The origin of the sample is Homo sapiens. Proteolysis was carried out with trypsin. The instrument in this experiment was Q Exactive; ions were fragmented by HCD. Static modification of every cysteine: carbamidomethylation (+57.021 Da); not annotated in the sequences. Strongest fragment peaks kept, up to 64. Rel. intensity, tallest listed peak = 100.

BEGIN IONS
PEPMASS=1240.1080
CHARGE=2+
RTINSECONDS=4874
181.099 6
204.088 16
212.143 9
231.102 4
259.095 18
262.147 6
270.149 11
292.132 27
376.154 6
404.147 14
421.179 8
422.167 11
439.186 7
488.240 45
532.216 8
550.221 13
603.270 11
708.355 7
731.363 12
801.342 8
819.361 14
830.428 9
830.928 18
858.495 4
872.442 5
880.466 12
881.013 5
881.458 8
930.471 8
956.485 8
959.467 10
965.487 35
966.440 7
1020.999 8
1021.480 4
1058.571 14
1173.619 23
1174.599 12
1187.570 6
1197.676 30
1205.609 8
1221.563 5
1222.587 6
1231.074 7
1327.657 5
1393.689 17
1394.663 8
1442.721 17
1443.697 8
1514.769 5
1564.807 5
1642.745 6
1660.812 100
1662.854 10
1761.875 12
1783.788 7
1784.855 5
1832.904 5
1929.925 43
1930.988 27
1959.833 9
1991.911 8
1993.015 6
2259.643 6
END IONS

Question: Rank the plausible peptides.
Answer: {"EEYQPATPGLGMFVEVKDPEDK": "very high"}

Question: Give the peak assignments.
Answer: 1660.812: y15+, 488.240: y4+, 1929.925: y18+, 965.487: y18++, 292.132: int(YQ), 259.095: b2+, 830.928: y15++, 1393.689: y12+, 819.361: b7+, 404.147: b3-H2O+, 550.221: b4+, 1761.875: y16+, 731.363: y6+, 603.270: y5+, 959.467: y8+, 830.428: y7+, 956.485: y18-H2O++, 1020.999: y19-NH3++, 1991.911: b18+, 801.342: b7-H2O+, 1205.609: y10+, 1231.074: precursor-H2O++, 1832.904: y17+, 872.442: y16-H2O++, 231.102: a2+